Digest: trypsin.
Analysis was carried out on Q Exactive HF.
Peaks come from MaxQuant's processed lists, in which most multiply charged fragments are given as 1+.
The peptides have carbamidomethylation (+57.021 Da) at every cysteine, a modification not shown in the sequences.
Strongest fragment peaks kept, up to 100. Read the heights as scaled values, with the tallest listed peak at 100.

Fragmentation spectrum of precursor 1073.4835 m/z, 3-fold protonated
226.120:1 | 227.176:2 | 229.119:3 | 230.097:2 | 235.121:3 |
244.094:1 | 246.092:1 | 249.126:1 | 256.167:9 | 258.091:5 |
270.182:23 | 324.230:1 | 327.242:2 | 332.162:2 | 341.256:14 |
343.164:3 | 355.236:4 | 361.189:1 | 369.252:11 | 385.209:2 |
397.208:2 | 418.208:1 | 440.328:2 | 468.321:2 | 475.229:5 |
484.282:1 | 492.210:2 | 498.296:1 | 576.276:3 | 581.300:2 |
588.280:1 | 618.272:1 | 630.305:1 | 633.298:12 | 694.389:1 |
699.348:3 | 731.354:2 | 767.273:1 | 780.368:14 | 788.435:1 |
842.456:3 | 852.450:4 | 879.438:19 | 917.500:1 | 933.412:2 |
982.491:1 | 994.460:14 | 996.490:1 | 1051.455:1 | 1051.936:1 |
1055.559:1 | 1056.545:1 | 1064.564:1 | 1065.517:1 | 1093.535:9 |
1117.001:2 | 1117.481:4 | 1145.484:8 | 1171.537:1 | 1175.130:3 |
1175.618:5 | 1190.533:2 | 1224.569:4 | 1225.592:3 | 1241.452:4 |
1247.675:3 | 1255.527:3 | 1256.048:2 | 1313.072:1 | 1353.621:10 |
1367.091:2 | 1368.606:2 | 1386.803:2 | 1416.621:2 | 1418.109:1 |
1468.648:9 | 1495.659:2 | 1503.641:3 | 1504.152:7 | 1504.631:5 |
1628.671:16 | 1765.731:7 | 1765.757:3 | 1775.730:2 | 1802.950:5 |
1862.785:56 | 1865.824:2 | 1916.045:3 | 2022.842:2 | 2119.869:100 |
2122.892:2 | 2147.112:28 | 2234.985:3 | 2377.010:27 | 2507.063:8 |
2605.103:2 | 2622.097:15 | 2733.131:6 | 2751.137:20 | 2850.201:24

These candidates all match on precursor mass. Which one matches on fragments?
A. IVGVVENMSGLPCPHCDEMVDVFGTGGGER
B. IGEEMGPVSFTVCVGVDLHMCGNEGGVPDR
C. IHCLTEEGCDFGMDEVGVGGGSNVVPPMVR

A
In terms of matched b and y ions, the counts are 29 for A, 3 for B and 1 for C.

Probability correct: 99%
Matched peaks: 2119.869 y19, 1862.785 y17, 2377.010 y22, 2850.201 y26, 270.182 b3, 2751.137 y25, 879.438 y9, 1628.671 y15, 2622.097 y24, 994.460 y10, 341.256 a4, 780.368 y8, 633.298 y7, 369.252 b4, 1353.621 y13, 1468.648 y14, 1093.535 y11, 256.167 internal-VGV, 1145.484 y21^2, 1504.152 y28^2 13C, 1765.731 y16, 2733.131 y25-H2O, 475.229 y5, 258.091 internal-PC, 1224.569 y12, 355.236 internal-VGVV, 343.164 internal-VEN, 229.119 internal-VE, 235.121 internal-PH, 576.276 y6, 1503.641 y28^2, 842.456 b8, 385.209 internal-GVVE, 2022.842 y18, 1416.621 y26-H2O^2, 230.097 internal-PC-CO, 933.412 b17^2, 468.321 b5, 1865.824 b17, 244.094 internal-EN, 418.208 y4, 1313.072 b24-H2O^2, 361.189 y3, 694.389 b7-NH3, 1051.936 y19-NH3^2, 246.092 internal-NM